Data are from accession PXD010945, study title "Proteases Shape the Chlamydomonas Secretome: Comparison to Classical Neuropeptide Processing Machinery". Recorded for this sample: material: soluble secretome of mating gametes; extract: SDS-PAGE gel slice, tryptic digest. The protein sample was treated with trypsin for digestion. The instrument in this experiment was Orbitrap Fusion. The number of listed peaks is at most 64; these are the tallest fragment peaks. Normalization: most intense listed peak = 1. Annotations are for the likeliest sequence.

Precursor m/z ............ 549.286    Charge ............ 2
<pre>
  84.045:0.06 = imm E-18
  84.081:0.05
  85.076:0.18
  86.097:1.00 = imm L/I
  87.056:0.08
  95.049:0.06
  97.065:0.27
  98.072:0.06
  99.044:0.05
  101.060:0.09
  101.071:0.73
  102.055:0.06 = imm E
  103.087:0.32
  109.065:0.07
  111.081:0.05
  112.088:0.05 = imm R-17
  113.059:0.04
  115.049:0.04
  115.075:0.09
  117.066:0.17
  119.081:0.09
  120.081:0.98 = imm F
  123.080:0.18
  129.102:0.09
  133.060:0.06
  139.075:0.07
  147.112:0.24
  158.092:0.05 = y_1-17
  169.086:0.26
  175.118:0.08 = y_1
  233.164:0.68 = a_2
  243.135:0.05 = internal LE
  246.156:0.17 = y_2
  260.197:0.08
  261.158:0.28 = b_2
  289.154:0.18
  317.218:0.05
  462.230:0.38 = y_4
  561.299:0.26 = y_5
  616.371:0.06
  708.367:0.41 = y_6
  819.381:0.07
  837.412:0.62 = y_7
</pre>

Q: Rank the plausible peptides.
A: FLEFVSEAR
P(correct): 99%

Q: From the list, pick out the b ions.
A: b2.